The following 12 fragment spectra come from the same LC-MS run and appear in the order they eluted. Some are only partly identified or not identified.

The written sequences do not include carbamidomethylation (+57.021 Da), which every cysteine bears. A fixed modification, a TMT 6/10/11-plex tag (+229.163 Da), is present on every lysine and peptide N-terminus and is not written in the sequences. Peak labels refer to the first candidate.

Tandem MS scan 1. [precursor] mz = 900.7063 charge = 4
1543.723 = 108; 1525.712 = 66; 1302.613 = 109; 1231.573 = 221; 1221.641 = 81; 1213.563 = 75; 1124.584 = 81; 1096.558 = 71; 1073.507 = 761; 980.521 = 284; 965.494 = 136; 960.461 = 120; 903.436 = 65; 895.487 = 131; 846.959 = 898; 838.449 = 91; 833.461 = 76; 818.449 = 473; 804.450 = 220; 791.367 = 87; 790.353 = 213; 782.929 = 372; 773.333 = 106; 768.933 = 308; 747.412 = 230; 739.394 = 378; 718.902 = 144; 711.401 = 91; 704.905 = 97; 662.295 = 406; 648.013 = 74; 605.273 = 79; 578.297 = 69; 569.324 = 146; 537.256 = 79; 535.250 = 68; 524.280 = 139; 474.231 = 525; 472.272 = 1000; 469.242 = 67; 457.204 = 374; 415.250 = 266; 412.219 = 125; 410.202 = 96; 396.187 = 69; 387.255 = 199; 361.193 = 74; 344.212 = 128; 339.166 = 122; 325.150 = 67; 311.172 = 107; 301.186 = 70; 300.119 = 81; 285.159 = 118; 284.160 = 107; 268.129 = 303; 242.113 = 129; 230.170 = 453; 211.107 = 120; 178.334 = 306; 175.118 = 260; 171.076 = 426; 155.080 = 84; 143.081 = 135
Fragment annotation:
143.08 → internal AA
155.08 → internal GP
171.08 → internal P(+15.99)G
175.12 → y1
211.11 → internal PP(+15.99)
230.17 → intact tag
242.11 → internal P(+15.99)GA
268.13 → internal GPP(+15.99)
284.16 → internal P(+15.99)GL
300.12 → internal P(+15.99)GE
325.15 → internal GPP(+15.99)G
339.17 → internal AGPP(+15.99)
344.21 → b2
387.26 → a3
410.20 → internal PP(+15.99)GAA
412.22 → internal P(+15.99)GLQ
415.25 → b3
457.20 → y4-NH3
469.24 → internal P(+15.99)GLQG
472.27 → b4
474.23 → y4
535.25 → internal PP(+15.99)GPP(+15.99)G
537.26 → y10++
569.32 → b5
605.27 → y5
662.30 → y6
711.40 → a7
718.90 → b12++
739.39 → b7
747.41 → b13++
773.33 → y7-NH3
782.93 → b14++
790.35 → y7
818.45 → b15++
838.45 → b16-NH3++
846.96 → b16++
895.49 → b17++
903.44 → y8
960.46 → y9
965.49 → b9
980.52 → b19++
1073.51 → y10
1213.56 → y12-H2O
1231.57 → y12
1302.61 → y13
1525.71 → y16-H2O
1543.72 → y16
Sequences that fit: {"GGAGPP(+15.99)GPEGGKGAAGPP(+15.99)GPP(+15.99)GAAGTP(+15.99)GLQGMP(+15.99)GER": "moderate"}

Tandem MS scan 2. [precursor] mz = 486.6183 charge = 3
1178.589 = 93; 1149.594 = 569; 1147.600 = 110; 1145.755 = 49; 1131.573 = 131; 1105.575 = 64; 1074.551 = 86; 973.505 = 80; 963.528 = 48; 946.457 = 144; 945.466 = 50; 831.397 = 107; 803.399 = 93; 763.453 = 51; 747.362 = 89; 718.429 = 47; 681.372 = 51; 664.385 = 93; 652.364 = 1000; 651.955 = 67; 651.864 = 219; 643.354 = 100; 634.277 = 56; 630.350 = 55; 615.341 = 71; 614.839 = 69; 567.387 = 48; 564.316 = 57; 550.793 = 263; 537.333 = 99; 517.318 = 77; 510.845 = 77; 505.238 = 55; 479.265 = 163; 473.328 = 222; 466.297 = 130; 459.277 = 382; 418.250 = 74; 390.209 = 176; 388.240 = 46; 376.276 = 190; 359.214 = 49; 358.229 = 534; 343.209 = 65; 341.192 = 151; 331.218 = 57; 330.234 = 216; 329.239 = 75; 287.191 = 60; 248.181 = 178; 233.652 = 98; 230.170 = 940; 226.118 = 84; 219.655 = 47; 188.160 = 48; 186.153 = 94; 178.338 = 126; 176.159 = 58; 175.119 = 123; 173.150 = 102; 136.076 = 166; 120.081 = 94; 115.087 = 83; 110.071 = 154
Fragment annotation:
120.08 → immonium F
230.17 → intact tag
331.22 → b1
376.28 → y1
418.25 → b2
473.33 → y2
517.32 → b3
564.32 → y8++
664.39 → b4
763.45 → b5
Sequences that fit: {"TSVFVAEPK with a sodium ion in place of a proton (+21.982 Da); the site is not settled": "low"}

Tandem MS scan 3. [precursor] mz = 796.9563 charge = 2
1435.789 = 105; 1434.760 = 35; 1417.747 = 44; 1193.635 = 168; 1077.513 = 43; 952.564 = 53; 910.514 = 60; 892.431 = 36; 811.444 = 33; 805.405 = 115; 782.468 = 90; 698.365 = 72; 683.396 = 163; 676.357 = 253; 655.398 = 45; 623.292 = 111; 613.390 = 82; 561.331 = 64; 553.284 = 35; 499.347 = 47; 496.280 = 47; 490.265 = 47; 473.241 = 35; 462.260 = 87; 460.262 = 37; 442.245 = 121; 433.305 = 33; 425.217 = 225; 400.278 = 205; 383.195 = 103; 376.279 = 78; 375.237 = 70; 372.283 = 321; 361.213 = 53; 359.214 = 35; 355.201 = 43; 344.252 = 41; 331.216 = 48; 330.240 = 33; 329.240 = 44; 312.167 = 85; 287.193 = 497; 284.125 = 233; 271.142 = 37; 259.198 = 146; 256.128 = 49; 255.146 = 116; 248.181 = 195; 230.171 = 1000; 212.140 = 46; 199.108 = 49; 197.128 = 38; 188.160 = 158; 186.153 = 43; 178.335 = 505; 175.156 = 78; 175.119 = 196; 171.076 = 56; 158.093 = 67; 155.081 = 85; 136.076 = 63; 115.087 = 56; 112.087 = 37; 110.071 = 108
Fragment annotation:
112.09 → immonium R-NH3
158.09 → y1-NH3
175.12 → y1
230.17 → intact tag
255.15 → y2-NH3
259.20 → a1
284.13 → internal PGE
287.19 → b1
312.17 → y3-NH3
372.28 → a2
383.20 → internal PGEV
400.28 → b2
425.22 → y4-NH3
442.25 → y4
496.28 → internal PGEVL
655.40 → a5
683.40 → b5
698.37 → y7
782.47 → b6
811.44 → y8
910.51 → y9
952.56 → b8
1193.64 → y12
Sequences that fit: {"GLPGEVLGAQP(+15.99)GPR": "moderate"}

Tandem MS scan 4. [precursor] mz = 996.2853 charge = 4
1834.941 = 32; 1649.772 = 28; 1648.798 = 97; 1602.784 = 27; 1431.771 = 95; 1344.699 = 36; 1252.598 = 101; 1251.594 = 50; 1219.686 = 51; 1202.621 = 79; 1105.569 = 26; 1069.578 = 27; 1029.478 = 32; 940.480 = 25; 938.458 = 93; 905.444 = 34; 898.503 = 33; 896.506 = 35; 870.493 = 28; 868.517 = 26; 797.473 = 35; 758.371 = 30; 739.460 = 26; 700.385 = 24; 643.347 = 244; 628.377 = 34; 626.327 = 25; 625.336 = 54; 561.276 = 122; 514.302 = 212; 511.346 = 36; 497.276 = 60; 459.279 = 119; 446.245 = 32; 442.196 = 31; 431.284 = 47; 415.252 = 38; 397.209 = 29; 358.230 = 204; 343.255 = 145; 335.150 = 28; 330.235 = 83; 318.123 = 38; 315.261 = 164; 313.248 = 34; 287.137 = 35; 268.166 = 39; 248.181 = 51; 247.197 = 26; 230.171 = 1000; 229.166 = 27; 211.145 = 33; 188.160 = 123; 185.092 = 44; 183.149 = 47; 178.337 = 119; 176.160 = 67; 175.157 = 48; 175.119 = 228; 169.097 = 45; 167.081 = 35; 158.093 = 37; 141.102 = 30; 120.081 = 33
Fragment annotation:
120.08 → immonium F
158.09 → y1-NH3
175.12 → y1
230.17 → intact tag
287.14 → y2-NH3
330.24 → a1
358.23 → b1
431.28 → a2
459.28 → b2
497.28 → y4-NH3
514.30 → y4
625.34 → y5-H2O
628.38 → b8++
643.35 → y5
700.39 → b5
758.37 → y6
797.47 → internal PSGPTK
870.49 → a7
898.50 → b7
905.44 → y7
1105.57 → y9
1202.62 → y10
1344.70 → y12
1602.78 → y14
Sequences that fit: {"QTPSGPTKPSEGPAKVEEEAAPSIFDEPLER at M+1": "high"}
Bond coverage: 14 of 30; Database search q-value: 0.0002

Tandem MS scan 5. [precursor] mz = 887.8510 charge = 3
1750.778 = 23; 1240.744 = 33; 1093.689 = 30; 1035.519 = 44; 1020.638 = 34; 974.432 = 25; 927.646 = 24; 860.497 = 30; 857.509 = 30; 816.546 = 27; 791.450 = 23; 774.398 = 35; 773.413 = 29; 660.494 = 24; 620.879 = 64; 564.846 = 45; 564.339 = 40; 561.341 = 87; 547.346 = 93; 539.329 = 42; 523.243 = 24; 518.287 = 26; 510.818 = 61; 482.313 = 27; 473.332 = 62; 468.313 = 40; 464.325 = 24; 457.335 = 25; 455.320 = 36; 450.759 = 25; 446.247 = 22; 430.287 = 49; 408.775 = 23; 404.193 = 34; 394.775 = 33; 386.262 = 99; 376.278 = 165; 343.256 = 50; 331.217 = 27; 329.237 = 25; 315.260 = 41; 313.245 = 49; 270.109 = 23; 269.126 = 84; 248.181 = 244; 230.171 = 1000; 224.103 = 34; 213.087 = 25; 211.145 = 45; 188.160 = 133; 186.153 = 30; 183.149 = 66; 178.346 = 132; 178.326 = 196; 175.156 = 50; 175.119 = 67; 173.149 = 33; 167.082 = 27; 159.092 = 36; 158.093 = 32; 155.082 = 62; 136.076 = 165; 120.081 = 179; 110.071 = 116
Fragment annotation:
120.08 → immonium F
136.08 → immonium Y
230.17 → intact tag
331.22 → b1
408.78 → b3++
482.31 → b4++
510.82 → b5++
561.34 → b6++
660.49 → a2
816.55 → b3
1020.64 → b5
Sequences that fit: {"TKQFGTFPGN(+0.98)YVKPLYL": "very low", "TKQFGTFPGNYVKPLYL at M+1": "very low"}
Either deamidation, or the instrument picked a heavier isotope.

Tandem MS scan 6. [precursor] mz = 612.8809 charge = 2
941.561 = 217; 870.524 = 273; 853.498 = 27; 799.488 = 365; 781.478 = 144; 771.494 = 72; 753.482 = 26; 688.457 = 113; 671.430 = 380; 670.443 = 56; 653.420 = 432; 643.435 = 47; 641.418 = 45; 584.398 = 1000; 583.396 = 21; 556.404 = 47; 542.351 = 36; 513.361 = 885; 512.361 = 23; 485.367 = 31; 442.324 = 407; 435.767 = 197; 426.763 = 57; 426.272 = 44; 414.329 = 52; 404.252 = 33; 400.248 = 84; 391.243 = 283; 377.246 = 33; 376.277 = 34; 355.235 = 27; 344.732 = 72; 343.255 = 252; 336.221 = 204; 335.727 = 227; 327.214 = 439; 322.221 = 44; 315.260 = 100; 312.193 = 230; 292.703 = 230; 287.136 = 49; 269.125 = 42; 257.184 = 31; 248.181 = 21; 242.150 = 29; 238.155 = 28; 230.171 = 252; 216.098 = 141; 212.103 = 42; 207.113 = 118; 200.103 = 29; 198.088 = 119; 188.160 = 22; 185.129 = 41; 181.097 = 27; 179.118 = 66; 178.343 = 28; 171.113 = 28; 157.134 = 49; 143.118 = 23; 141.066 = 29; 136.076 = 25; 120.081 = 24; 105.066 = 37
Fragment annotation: -
Sequences that fit: unidentified

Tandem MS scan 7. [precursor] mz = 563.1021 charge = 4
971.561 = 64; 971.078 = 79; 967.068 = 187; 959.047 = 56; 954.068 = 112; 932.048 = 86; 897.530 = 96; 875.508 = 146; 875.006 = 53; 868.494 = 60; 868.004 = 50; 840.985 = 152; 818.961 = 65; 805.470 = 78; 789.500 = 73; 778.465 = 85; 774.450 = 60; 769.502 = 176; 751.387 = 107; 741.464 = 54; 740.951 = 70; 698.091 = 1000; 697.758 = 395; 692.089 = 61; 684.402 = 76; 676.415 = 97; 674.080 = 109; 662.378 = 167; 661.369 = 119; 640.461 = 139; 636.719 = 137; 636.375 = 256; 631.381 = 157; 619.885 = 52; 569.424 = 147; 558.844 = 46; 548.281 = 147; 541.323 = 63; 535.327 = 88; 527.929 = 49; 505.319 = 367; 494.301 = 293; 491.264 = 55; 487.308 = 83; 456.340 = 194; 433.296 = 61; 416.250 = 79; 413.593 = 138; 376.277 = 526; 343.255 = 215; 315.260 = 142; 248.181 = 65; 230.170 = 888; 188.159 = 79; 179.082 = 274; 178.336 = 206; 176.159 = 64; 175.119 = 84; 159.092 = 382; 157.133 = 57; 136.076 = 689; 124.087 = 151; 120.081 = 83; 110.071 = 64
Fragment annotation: -
Sequences that fit: not identified

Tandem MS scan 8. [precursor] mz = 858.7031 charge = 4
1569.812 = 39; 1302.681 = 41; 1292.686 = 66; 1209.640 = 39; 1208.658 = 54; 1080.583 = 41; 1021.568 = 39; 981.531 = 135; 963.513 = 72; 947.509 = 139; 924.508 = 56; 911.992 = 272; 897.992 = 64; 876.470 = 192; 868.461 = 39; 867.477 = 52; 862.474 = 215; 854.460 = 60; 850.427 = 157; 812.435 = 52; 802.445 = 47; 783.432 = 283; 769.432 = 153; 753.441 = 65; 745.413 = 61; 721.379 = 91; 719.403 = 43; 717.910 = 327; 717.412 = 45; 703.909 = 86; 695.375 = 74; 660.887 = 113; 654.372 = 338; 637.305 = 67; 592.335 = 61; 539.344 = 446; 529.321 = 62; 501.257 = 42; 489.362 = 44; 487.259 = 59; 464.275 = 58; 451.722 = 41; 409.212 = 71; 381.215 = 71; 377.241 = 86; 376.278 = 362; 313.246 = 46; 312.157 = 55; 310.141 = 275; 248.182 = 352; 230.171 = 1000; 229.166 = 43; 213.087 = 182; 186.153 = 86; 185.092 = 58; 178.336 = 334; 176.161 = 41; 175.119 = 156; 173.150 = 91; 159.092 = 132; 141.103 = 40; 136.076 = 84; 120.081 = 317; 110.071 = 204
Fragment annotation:
120.08 → immonium F
136.08 → immonium Y
159.09 → immonium W
213.09 → internal PD
230.17 → intact tag
310.14 → internal PPD
312.16 → internal PDV
376.28 → y1
377.24 → b1
409.21 → internal PPDV
464.28 → b2
539.34 → y2
592.34 → b3
654.37 → y3
660.89 → b7++
695.38 → y11++
717.91 → b8++
721.38 → b4
753.44 → y4
783.43 → b9++
850.43 → b5
867.48 → y5
876.47 → b10++
911.99 → b11++
924.51 → y6
947.51 → b12++
963.51 → b6
981.53 → y7
1292.69 → y10
Sequences that fit: {"FSQEEIKNMWAAFPPDVGGNVDYK at M+2": "very high"}
Bond coverage: 21 of 23; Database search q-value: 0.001

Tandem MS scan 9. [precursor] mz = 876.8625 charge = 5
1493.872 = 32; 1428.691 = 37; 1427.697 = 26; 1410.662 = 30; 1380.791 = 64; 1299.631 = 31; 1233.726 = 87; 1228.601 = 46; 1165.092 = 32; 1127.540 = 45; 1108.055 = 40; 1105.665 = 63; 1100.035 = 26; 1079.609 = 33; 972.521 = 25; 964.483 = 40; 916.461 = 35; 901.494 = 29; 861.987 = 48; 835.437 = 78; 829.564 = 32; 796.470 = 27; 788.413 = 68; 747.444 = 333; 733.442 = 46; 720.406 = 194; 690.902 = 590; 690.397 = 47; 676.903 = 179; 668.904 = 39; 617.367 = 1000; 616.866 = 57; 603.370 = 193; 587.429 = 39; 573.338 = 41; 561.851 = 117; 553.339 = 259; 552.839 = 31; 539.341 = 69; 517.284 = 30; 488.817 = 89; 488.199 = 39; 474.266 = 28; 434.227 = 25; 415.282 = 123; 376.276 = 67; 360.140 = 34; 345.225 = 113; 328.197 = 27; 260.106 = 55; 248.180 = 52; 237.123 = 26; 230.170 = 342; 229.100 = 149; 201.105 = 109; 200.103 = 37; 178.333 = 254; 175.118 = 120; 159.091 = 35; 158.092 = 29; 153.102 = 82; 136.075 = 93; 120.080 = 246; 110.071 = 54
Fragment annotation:
120.08 → immonium F
136.08 → immonium Y
158.09 → y1-NH3
175.12 → y1
200.10 → internal QA
201.11 → internal PM-CO
229.10 → internal PM
230.17 → intact tag
260.11 → internal MQ
328.20 → y3-NH3
345.23 → y3
360.14 → internal PMM
415.28 → b3++
474.27 → y4
488.20 → internal PMMQ
488.82 → b4++
553.34 → b5++
573.34 → y5
587.43 → b1
617.37 → b6++
690.90 → b7++
720.41 → y6
747.44 → b8++
829.56 → b3
835.44 → y7
964.48 → y8
1105.67 → b5
1108.06 → y17++
1127.54 → y9
1228.60 → y10
1233.73 → b6
1299.63 → y11
1380.79 → b7
1410.66 → y12-NH3
1427.70 → y12
1428.69 → y12 M+1
1493.87 → b8
Sequences that fit: {"KIEFEQFLPMMQAISNNKDQATYEDFVEGLR at M+1": "high"}
Bond coverage: 19 of 30; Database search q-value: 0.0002

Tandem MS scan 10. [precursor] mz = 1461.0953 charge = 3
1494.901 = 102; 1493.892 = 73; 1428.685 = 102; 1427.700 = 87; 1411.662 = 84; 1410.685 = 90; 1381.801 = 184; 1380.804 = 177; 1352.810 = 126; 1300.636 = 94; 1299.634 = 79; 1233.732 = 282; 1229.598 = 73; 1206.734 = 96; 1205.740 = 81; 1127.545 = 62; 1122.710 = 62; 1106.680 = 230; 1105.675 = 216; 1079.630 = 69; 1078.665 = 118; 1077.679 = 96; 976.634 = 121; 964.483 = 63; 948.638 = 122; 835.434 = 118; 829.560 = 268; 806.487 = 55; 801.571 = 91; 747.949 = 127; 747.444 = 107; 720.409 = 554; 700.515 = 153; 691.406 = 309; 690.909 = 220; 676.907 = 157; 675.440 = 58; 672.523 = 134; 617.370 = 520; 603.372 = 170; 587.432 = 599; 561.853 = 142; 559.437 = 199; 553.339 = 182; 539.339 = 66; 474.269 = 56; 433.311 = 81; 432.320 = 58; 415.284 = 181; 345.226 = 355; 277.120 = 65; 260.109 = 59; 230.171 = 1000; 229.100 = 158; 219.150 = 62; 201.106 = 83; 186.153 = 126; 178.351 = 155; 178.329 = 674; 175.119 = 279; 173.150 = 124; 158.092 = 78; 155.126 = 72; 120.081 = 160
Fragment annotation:
120.08 → immonium F
158.09 → y1-NH3
175.12 → y1
201.11 → internal PM-CO
229.10 → internal PM
230.17 → intact tag
260.11 → internal MQ
277.12 → internal EF
345.23 → y3
415.28 → b3++
474.27 → y4
553.34 → b5++
559.44 → a1
587.43 → b1
617.37 → b6++
672.52 → a2
690.91 → b7++
691.41 → b7++ M+1
700.52 → b2
720.41 → y6
747.44 → b8++
747.95 → b8++ M+1
801.57 → a3
829.56 → b3
835.43 → y7
948.64 → a4
964.48 → y8
976.63 → b4
1077.68 → a5
1105.68 → b5
1106.68 → b5 M+1
1127.55 → y9
1205.74 → a6
1206.73 → a6 M+1
1233.73 → b6
1299.63 → y11
1300.64 → y11 M+1
1352.81 → a7
1380.80 → b7
1381.80 → b7 M+1
1410.69 → y12-NH3
1427.70 → y12
1493.89 → b8
1494.90 → b8 M+1
Sequences that fit: {"KIEFEQFLPMMQAISNNKDQATYEDFVEGLR at M+2": "low", "KIEFEQFLPMMQAISN(+0.98)NKDQATYEDFVEGLR at M+1": "very low", "KIEFEQFLPMMQAISNN(+0.98)KDQATYEDFVEGLR at M+1": "very low", "KIEFEQFLPMMQAISNNKDQ(+0.98)ATYEDFVEGLR at M+1": "very low"}
Either deamidation, or the instrument picked a heavier isotope.

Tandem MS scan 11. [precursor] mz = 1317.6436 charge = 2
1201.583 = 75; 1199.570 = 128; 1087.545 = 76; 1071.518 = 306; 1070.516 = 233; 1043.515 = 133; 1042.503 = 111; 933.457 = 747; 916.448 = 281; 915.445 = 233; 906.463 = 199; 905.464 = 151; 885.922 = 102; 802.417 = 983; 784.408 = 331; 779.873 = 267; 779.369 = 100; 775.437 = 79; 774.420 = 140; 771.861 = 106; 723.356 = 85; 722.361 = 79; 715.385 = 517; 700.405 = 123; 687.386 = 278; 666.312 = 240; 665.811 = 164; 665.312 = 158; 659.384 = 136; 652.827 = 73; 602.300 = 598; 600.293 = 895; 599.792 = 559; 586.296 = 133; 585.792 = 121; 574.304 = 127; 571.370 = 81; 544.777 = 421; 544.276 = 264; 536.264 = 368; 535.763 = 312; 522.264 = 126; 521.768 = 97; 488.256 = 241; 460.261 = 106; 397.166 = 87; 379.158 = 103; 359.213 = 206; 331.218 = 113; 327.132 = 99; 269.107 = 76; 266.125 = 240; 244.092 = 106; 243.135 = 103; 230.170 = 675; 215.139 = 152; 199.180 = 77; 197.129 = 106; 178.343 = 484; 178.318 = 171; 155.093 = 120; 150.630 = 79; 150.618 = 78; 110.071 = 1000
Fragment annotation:
110.07 → immonium H
230.17 → intact tag
331.22 → a1
359.21 → b1
397.17 → internal MHQ
460.26 → a2
488.26 → b2
574.30 → a3
602.30 → b3
687.39 → a4
715.39 → b4
774.42 → a5
779.37 → b11++
779.87 → b11++ M+1
784.41 → b5-H2O
802.42 → b5
905.46 → a6
906.46 → a6 M+1
915.45 → b6-H2O
916.45 → b6-H2O M+1
933.46 → b6
1070.52 → b7
1071.52 → b16++
Sequences that fit: {"EENLSMHQMLDQTLLELNNM at M+2": "high"}
Bond coverage: 9 of 19; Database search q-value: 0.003

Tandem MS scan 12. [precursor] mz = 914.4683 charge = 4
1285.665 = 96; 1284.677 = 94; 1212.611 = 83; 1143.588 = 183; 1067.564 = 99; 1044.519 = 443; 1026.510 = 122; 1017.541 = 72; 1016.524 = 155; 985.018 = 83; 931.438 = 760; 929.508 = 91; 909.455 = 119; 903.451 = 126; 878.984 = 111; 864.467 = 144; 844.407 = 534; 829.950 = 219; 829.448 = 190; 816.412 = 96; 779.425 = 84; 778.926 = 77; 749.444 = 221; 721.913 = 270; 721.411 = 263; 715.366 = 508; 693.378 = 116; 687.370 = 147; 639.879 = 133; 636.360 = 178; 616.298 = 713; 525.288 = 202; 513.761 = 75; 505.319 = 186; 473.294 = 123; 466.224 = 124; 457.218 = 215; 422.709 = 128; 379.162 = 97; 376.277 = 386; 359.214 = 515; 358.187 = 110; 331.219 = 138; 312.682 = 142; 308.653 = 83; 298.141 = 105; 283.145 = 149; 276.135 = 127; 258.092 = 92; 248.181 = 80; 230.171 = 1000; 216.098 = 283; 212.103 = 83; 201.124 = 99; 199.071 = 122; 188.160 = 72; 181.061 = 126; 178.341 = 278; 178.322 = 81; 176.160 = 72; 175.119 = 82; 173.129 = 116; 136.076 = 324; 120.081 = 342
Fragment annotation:
120.08 → immonium F
136.08 → immonium Y
173.13 → internal SL-CO
201.12 → internal SL
216.10 → internal SQ
230.17 → intact tag
258.09 → internal PC
331.22 → a1
359.21 → b1
376.28 → y1
379.16 → internal SQY
473.29 → internal KD
505.32 → y2
616.30 → b3
636.36 → y3
639.88 → y7++
687.37 → a4
693.38 → internal DYGK
715.37 → b4
721.41 → y8++
721.91 → y8++ M+1
749.44 → y4
778.93 → y9++
779.43 → y9++ M+1
816.41 → a5
829.45 → y10++
829.95 → y10++ M+1
844.41 → b5
864.47 → y5
878.98 → y11++
903.45 → a6
929.51 → y12++
931.44 → b6
985.02 → y13-H2O++
1016.52 → a7
1026.51 → b7-H2O
1044.52 → b7
1067.56 → y14++
1143.59 → b8
1212.61 → b9-H2O
Sequences that fit: {"EPCVESLVSQYFQ(+0.98)TVTDYGKDLMEK": "moderate", "EPCVESLVSQ(+0.98)YFQTVTDYGKDLMEK": "very low"}

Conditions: The sample comes from Homo sapiens. The study screens proteins in lower extremity arteries from patients with type 2 diabetes and from non-diabetic controls to find therapeutic targets for diabetic vascular complications. Three diabetic and three control artery samples, obtained at amputation, were labelled with a 6-plex TMT and measured together in repeated injections. Experimental condition: material: lower extremity artery. The sample was digested using trypsin. Note that the data were acquired on TripleTOF 5600 with HCD fragmentation.